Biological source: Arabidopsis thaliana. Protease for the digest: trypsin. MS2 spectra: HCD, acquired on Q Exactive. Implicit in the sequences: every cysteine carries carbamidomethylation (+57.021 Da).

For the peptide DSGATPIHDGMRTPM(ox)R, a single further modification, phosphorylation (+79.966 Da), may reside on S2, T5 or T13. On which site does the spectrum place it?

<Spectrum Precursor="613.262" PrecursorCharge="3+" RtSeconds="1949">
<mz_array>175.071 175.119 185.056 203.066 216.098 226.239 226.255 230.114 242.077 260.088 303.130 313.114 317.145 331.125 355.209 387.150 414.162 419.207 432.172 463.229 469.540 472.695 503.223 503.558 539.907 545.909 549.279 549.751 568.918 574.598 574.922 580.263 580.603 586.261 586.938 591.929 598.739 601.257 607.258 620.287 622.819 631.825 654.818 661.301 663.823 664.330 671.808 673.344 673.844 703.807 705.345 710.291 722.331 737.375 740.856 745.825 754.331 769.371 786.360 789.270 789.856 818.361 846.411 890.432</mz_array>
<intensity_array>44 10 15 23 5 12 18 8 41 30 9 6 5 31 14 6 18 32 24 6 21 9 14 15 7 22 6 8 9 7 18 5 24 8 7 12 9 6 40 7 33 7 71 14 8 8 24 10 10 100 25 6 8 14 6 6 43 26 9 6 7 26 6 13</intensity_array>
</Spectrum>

The peptide is DSGATPIHDGMRT(ph)PM(ox)R, with the modification on T13. Ion(s) b5 at 432.172, y9(2+) at 598.739 and y11(2+) at 703.807: match for T13, no match for T5. Ion evidence (b4 at 331.125, y11(2+) at 703.807 and y12(2+) at 754.331) fits T13, not S2.

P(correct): 0.98
Marked peaks: 175.119 y1, 419.207 y3, 472.695 y7(2+), 598.739 y9(2+), 703.807 y11(2+), 754.331 y12(2+), 789.856 y13(2+), 818.361 y14(2+), 545.909 y14(3+), 574.922 y15(3+), 203.066 b2, 260.088 b3, 331.125 b4, 432.172 b5, 710.291 b13(2+), 355.209 y3-64, 846.411 y7-98, 549.751 y9-98(2+), 654.818 y11-98(2+), 671.808 y11-64(2+), 705.345 y12-98(2+), 722.331 y12-64(2+), 745.825 y12-17(2+), 740.856 y13-98(2+), 769.371 y14-98(2+), 786.360 y14-64(2+), 185.056 b2-18, 242.077 b3-18, 313.114 b4-18, 414.162 b5-18, 661.301 b13-98(2+), 175.071 a2, 303.130 a4, 580.603 parent-98(3+), 591.929 parent-64(3+), 607.258 parent-18(3+), 216.098 internal SGA, 230.114 internal GAT, 317.145 internal SGAT, 463.229 internal PIHD